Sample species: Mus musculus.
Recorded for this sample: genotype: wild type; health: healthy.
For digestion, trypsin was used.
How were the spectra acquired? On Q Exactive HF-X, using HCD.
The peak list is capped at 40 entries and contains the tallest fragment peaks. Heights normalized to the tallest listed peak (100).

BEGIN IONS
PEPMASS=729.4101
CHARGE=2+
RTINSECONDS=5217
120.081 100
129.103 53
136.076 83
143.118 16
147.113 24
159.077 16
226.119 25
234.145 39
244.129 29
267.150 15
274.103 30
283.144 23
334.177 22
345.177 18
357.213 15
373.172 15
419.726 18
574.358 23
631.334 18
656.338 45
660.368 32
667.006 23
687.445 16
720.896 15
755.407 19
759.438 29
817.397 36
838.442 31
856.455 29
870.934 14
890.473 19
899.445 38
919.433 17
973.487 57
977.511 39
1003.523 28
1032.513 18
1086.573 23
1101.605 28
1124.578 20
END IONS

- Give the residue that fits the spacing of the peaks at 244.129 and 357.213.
  It works out to 113.084, which fits leucine or isoleucine (L/I) (residue mass 113.084).

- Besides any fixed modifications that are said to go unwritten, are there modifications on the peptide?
  No.

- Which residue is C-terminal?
  The residue is lysine (K).

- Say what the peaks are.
  y1 147.113
y2 234.145
y5 574.358
y6 687.445
y9 1101.605
b2 244.129
b3 357.213
y1-H2O 129.103
b2-H2O 226.119
precursor-NH3 2+ 720.896

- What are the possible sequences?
  DKINNWIVQLSK
Reliability: 99%
Also possible: none close
Probable second peptide in the scan: GIYFSMVSVQAGAK (2+, m/z 729.38): b3 334.177, y7 660.368, y8 759.438, y9 890.473, y10 977.511, y11 1124.578